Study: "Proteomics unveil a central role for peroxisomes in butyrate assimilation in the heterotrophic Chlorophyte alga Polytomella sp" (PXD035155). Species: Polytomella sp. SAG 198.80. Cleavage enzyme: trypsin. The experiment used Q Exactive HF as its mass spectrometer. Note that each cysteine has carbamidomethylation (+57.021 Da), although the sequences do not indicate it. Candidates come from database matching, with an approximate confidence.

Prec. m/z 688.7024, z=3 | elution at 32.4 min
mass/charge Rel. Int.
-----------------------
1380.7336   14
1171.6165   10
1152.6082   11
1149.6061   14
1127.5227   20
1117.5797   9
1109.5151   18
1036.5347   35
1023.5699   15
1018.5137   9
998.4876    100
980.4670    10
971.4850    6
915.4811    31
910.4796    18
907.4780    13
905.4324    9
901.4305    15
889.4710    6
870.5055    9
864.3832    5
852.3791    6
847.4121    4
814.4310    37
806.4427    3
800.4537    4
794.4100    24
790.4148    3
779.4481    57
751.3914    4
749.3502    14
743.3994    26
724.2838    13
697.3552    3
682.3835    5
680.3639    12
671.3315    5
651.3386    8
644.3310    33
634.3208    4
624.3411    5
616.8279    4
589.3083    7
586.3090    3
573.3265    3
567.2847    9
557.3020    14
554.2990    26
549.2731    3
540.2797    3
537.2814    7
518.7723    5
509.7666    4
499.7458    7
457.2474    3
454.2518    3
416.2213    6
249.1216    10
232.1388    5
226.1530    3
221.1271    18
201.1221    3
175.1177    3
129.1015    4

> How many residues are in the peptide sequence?
The peptide has 19 residues.

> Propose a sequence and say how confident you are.
AHNKLELTELTAVSPLDGR
Match confidence: near certain, 99%
Close rivals: none found

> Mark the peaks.
y1 (175.1177); y2 (232.1388); b8 2+ (454.2518); b9-H2O 2+ (509.7666); b9 2+ (518.7723); y5-NH3 (540.2797); y5 (557.3020); b11-H2O 2+ (616.8279); y6 (644.3310); y7 (743.3994); b15-NH3 2+ (794.4100); b7 (806.4427); y8 (814.4310); b8-H2O (889.4710); y9 (915.4811); b9-H2O (1018.5137); b9 (1036.5347); b10 (1149.6061)

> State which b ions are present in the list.
b7, b8, b9 and b10.

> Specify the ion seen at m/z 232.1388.
The peak at m/z 232.1388 is the ion y2, which here means the last 2 residues (GR), charge 1+.

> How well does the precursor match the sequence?
-7.6 ppm, based on a calculated m/z of 688.7076.